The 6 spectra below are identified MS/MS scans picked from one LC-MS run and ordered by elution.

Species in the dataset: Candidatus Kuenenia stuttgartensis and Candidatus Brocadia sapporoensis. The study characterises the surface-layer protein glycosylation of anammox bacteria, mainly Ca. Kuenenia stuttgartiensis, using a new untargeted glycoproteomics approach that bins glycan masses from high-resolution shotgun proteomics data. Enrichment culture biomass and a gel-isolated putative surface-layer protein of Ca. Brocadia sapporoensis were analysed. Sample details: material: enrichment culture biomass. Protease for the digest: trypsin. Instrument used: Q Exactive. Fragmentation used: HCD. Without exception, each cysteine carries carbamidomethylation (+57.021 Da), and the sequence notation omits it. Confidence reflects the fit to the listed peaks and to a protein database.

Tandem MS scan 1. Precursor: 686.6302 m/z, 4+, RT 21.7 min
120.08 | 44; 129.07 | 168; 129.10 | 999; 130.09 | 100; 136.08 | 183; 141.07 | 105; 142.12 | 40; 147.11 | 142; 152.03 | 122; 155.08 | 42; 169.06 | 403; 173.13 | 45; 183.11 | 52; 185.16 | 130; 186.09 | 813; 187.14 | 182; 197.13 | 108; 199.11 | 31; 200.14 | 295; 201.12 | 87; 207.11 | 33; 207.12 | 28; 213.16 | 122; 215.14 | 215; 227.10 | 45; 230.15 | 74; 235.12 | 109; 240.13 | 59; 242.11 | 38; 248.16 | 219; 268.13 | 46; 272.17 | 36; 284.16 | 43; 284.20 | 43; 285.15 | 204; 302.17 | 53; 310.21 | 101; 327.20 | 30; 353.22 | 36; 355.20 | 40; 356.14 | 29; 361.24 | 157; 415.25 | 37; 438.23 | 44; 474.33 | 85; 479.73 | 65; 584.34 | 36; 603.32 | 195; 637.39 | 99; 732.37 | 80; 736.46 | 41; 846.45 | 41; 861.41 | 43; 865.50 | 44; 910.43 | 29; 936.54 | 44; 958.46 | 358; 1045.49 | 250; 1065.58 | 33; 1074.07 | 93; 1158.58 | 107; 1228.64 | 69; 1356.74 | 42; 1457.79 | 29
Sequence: GQVLAKPGSITPHTKYEAEVYILTK (confidence 0.99)
Monoisotopic mass: 2742.4956 Da; Share of listed intensity explained: 69%; Precursor neutral mass: 2742.492 Da
Annotation:
- 147.11: y1
- 248.16: y2
- 361.24: y3
- 474.33: y4
- 637.39: y5
- 736.46: y6
- 865.50: y7
- 936.54: y8
- 1065.58: y9
- 1228.64: y10
- 1356.74: y11
- 1457.79: y12
- 846.45: y14^2
- 1074.07: y19^2
- 186.09: b2
- 285.15: b3
- 603.32: b17^3
- 129.10: y1-H2O
- 130.09: y1-NH3
- 230.15: y2-H2O
- 169.06: b2-NH3
- 268.13: b3-NH3
- 155.08: int(PG)
- 173.13: int(SI-CO)
- 183.11: int(SI-H2O)
- 185.16: int(VL-CO)
- 199.11: int(TP)
- 200.14: int(AK)
- 201.12: int(SI)
- 207.12: int(PH-CO)
- 213.16: int(VL)
- 235.12: int(PH)
- 242.11: int(PGS)
- 284.16: int(SIT-H2O)
- 284.20: int(VLA)
- 302.17: int(SIT)
- 355.20: int(PGSI)
- 136.08: immonium Y
Probably co-isolated: ITISPEEPFSPR [z=2] - b2 215.14, y2 272.17, b4 415.25, y6 732.37, y7 861.41, y8 958.46, y9 1045.49, y10 1158.58

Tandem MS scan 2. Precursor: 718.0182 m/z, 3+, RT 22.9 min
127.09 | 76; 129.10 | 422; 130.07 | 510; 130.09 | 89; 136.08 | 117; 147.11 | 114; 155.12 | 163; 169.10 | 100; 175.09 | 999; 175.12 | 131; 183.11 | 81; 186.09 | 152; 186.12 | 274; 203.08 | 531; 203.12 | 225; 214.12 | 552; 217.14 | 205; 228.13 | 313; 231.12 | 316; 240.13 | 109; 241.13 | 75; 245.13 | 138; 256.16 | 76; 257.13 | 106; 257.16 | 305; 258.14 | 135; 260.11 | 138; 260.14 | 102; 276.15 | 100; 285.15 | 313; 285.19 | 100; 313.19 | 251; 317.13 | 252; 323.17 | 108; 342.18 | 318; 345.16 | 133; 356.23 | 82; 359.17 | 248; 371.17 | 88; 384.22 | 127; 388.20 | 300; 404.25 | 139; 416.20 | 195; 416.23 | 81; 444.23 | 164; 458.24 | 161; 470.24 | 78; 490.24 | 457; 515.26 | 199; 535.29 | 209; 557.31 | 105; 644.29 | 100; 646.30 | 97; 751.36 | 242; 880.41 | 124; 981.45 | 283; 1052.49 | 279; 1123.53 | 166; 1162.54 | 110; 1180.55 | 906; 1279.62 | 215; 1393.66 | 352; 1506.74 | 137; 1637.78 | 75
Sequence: MAGGVVMINVGAATESEMKEK (confidence 0.99)
Monoisotopic mass: 2151.0374 Da; Share of listed intensity explained: 80%; Precursor neutral mass: 2151.033 Da
Annotation:
- 147.11: y1
- 276.15: y2
- 404.25: y3
- 535.29: y4
- 751.36: y6
- 880.41: y7
- 981.45: y8
- 1052.49: y9
- 1123.53: y10
- 1180.55: y11
- 1279.62: y12
- 1393.66: y13
- 1506.74: y14
- 1637.78: y15
- 203.08: b2
- 260.11: b3
- 317.13: b4
- 416.20: b5
- 515.26: b6
- 646.30: b7
- 129.10: y1-H2O
- 130.09: y1-NH3
- 258.14: y2-H2O
- 130.07: y2-NH3^2
- 1162.54: y11-H2O
- 175.09: a2
- 388.20: a5
- 186.09: int(AGG)
- 186.12: int(NV-CO)
- 203.12: int(VM-CO)
- 214.12: int(NV)
- 217.14: int(MI-CO)
- 228.13: int(IN)
- 231.12: int(VM)
- 245.13: int(MI)
- 256.16: int(GVV)
- 260.14: int(MK)
- 285.15: int(AGGV)
- 313.19: int(GGVV)
- 342.18: int(NVGA)
- 359.17: int(MIN)
- 384.22: int(INVG)
- 458.24: int(VMIN)

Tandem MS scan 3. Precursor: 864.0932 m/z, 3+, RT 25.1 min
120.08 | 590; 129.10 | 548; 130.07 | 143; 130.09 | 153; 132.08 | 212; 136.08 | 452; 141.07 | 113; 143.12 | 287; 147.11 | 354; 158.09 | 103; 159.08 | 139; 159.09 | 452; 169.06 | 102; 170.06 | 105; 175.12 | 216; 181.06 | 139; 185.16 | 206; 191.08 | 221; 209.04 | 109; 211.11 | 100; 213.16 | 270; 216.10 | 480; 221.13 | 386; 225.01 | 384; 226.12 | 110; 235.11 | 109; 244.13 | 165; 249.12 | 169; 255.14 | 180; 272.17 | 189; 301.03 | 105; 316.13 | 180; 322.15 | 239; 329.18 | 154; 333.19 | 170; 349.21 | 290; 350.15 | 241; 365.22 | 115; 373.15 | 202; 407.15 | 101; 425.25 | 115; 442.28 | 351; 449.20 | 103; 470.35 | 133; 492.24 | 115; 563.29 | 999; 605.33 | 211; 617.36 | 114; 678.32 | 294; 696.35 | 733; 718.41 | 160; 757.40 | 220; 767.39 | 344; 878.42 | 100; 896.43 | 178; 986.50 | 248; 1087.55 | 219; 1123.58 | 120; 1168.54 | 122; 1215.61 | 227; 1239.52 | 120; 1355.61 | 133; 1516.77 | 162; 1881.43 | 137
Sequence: TFDKIIFSNGLADSGQEAPSYTTK (confidence 0.90)
Monoisotopic mass: 2589.2599 Da; Share of listed intensity explained: 35%; Precursor neutral mass: 2589.258 Da
Annotation:
- 147.11: y1
- 349.21: y3
- 696.35: y6
- 767.39: y7
- 896.43: y8
- 1168.54: y11
- 249.12: b2
- 492.24: b4
- 605.33: b5
- 718.41: b6
- 1123.58: b10
- 129.10: y1-H2O
- 130.09: y1-NH3
- 878.42: y8-H2O
- 221.13: a2
- 449.20: int(PSYT)
- 120.08: immonium F
- 136.08: immonium Y

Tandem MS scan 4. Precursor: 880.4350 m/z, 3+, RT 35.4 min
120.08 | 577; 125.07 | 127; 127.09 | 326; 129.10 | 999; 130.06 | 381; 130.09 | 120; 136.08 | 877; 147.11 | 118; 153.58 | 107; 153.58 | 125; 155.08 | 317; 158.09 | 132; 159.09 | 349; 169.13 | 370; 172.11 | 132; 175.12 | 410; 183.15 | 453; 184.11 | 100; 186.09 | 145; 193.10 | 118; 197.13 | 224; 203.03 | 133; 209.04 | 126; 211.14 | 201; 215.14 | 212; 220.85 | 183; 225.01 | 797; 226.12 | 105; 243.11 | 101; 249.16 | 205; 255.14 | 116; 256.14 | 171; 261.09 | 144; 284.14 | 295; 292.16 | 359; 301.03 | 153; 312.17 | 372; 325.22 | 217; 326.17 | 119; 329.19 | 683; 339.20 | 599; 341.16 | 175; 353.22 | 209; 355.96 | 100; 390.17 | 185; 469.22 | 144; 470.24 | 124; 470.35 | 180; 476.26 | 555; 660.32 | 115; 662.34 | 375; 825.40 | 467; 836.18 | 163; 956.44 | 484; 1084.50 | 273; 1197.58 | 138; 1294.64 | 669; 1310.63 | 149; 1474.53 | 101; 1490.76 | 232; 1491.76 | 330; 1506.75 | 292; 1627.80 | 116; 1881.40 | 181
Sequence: GAGPWM(ox)ELYKPVPLQMYWFPGR (confidence 0.99)
Monoisotopic mass: 2638.2865 Da; Share of listed intensity explained: 49%; Precursor neutral mass: 2638.283 Da
Annotation:
- 175.12: y1
- 329.19: y3
- 476.26: y4
- 662.34: y5
- 825.40: y6
- 956.44: y7
- 1084.50: y8
- 1197.58: y9
- 1294.64: y10
- 1490.76: y12
- 186.09: b3
- 469.22: b5
- 312.17: y3-NH3
- 158.09: a3
- 226.12: int(AGP)
- 325.22: int(KPV)
- 339.20: int(PLQ)
- 341.16: int(GPW)
- 390.17: int(M(ox)EL)
- 470.24: int(PLQM)
- 120.08: immonium F
- 136.08: immonium Y
- 159.09: immonium W
- 1491.76: y12 iso1

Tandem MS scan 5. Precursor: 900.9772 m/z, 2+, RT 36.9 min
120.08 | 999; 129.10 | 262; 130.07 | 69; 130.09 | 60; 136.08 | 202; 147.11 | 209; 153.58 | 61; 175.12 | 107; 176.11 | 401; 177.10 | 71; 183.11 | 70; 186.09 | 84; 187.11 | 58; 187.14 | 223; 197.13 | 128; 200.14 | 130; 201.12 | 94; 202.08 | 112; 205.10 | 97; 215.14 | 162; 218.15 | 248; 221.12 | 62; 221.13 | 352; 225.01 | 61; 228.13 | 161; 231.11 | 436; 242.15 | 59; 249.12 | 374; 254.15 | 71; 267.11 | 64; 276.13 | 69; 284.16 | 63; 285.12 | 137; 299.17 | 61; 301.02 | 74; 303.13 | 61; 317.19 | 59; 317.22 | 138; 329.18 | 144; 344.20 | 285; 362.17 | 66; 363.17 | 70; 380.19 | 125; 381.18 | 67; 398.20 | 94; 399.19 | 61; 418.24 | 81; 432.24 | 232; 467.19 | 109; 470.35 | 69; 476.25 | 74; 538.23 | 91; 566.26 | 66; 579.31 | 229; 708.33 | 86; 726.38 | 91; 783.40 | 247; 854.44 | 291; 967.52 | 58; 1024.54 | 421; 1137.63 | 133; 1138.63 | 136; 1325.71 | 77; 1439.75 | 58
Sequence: FTINSTLGLAGFFDVAK (confidence 0.99)
Monoisotopic mass: 1799.9458 Da; Share of listed intensity explained: 76%; Precursor neutral mass: 1799.940 Da
Annotation:
- 147.11: y1
- 218.15: y2
- 317.22: y3
- 432.24: y4
- 579.31: y5
- 726.38: y6
- 783.40: y7
- 854.44: y8
- 967.52: y9
- 1024.54: y10
- 1137.63: y11
- 1325.71: y13
- 1439.75: y14
- 249.12: b2
- 476.25: b4
- 129.10: y1-H2O
- 130.09: y1-NH3
- 200.14: y2-H2O
- 201.12: y2-NH3
- 231.11: b2-H2O
- 344.20: b3-H2O
- 221.13: a2
- 177.10: int(GF-CO)
- 187.14: int(TI-CO)
- 197.13: int(TI-H2O)
- 202.08: int(NS)
- 205.10: int(GF)
- 215.14: int(TI)
- 228.13: int(IN)
- 242.15: int(GLA)
- 276.13: int(AGF)
- 285.12: int(NST-H2O)
- 299.17: int(GLAG)
- 303.13: int(NST)
- 329.18: int(TIN)
- 362.17: int(FDV)
- 467.19: int(GFFD)
- 120.08: immonium F
- 1138.63: y11 iso1

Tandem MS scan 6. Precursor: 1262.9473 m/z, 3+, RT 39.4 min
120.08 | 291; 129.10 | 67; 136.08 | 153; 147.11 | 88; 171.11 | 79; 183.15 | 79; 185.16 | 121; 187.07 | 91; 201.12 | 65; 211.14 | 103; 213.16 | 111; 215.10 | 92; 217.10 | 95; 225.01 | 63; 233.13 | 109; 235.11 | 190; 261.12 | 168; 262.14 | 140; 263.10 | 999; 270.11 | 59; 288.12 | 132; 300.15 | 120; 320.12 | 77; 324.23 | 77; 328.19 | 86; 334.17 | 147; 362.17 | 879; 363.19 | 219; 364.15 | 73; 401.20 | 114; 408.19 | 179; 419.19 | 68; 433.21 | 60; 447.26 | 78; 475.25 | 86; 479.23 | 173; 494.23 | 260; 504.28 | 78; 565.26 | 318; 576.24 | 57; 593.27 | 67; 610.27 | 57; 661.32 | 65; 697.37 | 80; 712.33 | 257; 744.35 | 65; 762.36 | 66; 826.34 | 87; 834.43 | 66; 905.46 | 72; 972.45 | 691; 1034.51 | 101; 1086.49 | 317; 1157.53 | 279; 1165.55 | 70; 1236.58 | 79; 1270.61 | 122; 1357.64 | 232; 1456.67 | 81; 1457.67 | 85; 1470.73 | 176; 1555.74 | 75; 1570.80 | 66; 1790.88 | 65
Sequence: FDVLGETPLLCNVHAEMAGYVLSLANPYFAMTDK (confidence 0.99)
Monoisotopic mass: 3785.8143 Da; Share of listed intensity explained: 85%; Precursor neutral mass: 3785.820 Da
Annotation:
- 147.11: y1
- 262.14: y2
- 363.19: y3
- 494.23: y4
- 565.26: y5
- 712.33: y6
- 972.45: y8
- 1086.49: y9
- 1157.53: y10
- 1270.61: y11
- 1357.64: y12
- 1470.73: y13
- 263.10: b2
- 362.17: b3
- 475.25: b4
- 661.32: b6
- 762.36: b7
- 129.10: y1-H2O
- 744.35: b7-H2O
- 235.11: a2
- 334.17: a3
- 447.26: a4
- 171.11: int(LG)
- 183.15: int(PL-CO)
- 185.16: int(VL-CO)
- 187.07: int(GE)
- 201.12: int(LS)
- 211.14: int(PL)
- 213.16: int(VL)
- 215.10: int(DV)
- 233.13: int(PY-CO)
- 261.12: int(PY)
- 270.11: int(GET-H2O)
- 288.12: int(GET)
- 300.15: int(LGE)
- 324.23: int(PLL)
- 328.19: int(DVL)
- 401.20: int(LGET)
- 408.19: int(PYF)
- 479.23: int(PYFA)
- 610.27: int(PYFAM)
- 697.37: int(PLLCNV)
- 120.08: immonium F
- 136.08: immonium Y